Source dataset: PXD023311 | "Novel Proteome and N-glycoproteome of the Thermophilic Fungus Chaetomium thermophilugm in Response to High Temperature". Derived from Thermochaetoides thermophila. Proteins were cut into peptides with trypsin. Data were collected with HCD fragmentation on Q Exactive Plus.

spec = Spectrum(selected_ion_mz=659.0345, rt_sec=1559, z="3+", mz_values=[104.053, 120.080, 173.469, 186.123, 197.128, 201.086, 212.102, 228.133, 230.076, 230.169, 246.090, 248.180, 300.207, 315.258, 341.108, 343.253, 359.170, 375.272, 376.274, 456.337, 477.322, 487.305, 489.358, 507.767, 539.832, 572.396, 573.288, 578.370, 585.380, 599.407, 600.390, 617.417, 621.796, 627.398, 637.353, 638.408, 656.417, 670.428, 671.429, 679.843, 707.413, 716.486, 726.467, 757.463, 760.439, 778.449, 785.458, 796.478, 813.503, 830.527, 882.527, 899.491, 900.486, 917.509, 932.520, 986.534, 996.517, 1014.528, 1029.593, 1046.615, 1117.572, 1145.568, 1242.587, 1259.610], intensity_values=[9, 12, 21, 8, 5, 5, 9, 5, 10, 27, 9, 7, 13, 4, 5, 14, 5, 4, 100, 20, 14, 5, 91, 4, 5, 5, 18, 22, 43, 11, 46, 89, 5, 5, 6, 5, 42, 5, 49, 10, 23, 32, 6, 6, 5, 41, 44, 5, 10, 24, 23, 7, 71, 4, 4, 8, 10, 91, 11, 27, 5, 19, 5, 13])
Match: (+229.16)-LIEAEDNMNVQLK(+229.16)
How sure: 99%
Monoisotopic mass: 1974.0862 Da | Precursor error: -2.3 ppm | Backbone bonds with an ion: 12 of 12 | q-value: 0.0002 | From protein: Small nuclear ribonucleoprotein Sm D3 (CTHT_0065260, G0SG70) | Precursor neutral mass: 1974.082 Da
Fragment assignments: y1 at 376.274, y2 at 489.358, y3 at 617.417, y4 at 716.486, y5 at 830.527, b1 at 343.253, b2 at 456.337, b3 at 585.380, b4 at 656.417, b5 at 785.458, b6 at 900.486, b7 at 1014.528, b8 at 1145.568, b9 at 1259.610, y3-H2O at 599.407, y3-NH3 at 600.390, y5-NH3 at 813.503, b4-H2O at 638.408, b7-H2O at 996.517, b9-NH3 at 1242.587, a1 at 315.258, a5 at 757.463, a7 at 986.534, a8 at 1117.572, int(EA) at 201.086, int(VQ) at 228.133, int(DN) at 230.076, int(NM) at 246.090, immonium M at 104.053, tag ion at 230.169